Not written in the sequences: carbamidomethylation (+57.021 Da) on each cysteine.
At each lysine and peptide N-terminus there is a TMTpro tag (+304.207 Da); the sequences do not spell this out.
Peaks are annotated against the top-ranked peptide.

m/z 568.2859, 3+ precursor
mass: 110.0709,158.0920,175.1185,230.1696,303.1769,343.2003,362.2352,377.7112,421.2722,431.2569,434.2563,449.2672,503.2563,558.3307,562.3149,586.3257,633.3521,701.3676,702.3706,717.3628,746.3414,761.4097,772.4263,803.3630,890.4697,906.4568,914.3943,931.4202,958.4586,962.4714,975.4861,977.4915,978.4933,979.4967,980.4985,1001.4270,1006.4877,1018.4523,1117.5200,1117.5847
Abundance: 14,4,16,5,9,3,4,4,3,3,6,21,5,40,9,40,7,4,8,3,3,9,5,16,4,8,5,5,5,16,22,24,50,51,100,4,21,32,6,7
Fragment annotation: imm. H 110.0709 | y1-NH3 158.0920 | y1 175.1185 | y2 303.1769 | b4^2+ 343.2003 | b1 362.2352 | b5-H2O^2+ 377.7112 | a2 421.2722 | b2-H2O 431.2569 | b2 449.2672 | y4 503.2563 | a3 558.3307 | b3 586.3257 | y6 746.3414 | b5 772.4263 | y7 803.3630 | y8-NH3 914.3943 | y8 931.4202 | y9-NH3 1001.4270 | y9 1018.4523 | y10 1117.5200
Best candidate: GSHVSQGNEAEQR
ID confidence: 0.99
Molecular formula: C62[13C]7H112N22[15N]2O26
Error: +0.2 ppm
Protein: BRCA1-A complex subunit RAP80 (Uimc1, Q5U5Q9)
Location: 167-179
Taxon: Mus musculus

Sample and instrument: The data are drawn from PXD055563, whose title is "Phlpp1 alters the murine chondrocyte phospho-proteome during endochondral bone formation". Species: Mus musculus. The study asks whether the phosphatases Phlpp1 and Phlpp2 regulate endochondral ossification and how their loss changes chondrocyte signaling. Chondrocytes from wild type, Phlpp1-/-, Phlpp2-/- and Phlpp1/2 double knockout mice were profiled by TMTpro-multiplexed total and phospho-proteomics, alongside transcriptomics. The sample: material: chondrocytes; extract: total protein (unenriched); fraction: 11. Proteolysis: trypsin. Run on Orbitrap Fusion Lumos.